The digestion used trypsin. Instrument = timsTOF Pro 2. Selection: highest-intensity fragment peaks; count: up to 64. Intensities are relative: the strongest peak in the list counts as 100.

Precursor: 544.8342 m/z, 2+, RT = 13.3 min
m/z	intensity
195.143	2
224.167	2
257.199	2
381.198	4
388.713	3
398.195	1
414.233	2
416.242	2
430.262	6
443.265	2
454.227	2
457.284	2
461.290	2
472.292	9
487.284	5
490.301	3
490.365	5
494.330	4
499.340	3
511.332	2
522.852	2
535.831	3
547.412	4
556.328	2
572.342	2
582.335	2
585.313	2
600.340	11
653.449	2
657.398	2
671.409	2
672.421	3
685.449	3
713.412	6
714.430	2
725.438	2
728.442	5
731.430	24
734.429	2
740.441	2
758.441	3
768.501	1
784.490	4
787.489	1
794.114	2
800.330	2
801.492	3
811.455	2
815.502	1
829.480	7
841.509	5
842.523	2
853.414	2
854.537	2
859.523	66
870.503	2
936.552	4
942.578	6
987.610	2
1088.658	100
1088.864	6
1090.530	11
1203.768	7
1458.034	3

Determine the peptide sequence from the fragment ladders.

With m/z 544.8342 and charge 2+, the precursor has a neutral mass of 1087.654 Da.

Beginning at water plus a proton (19.018), read the y ions from the C-terminus:
y(n) 731.430: +712.412 = residues not identified by this step
y(n) 859.523: +128.093 = K
y(n) 987.610: +128.087 = K
MH+ exceeds the last y ion by 101.05, corresponding to T

b ions: N-terminus first, starting mass one proton (1.007):
b(n) 487.284: +486.277 = residues not identified by this step
b(n) 671.409: +184.125 = possibly A + L/I (order not shown)
b(n) 758.441: +87.032 = S
b(n) 829.480: +71.039 = A
Going from the last b ion to the whole peptide (MH+ minus water): 241.17 = possibly K + L/I (order not shown)

Across the two ladders, b 487.284 to the complement of y 731.430: 129.05 = E

Putting the steps together: TKKE[184.125 Da]SA[241.17 Da]. This is not a full sequence.

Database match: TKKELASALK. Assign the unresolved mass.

Gap 184.125 -> LA (184.121)
Gap 241.17 -> LK (241.179)
Whole peptide: calculated 1087.660 Da, measured 1087.654.

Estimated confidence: 0.99
Marked peaks: 430.262 -> y8(2+), 487.284 -> b4, 535.831 -> p-H2O(2+), 671.409 -> b6, 713.412 -> y7-H2O, 731.430 -> y7, 740.441 -> b7-H2O, 758.441 -> b7, 811.455 -> b8-H2O, 829.480 -> b8, 841.509 -> y8-H2O, 859.523 -> y8, 987.610 -> y9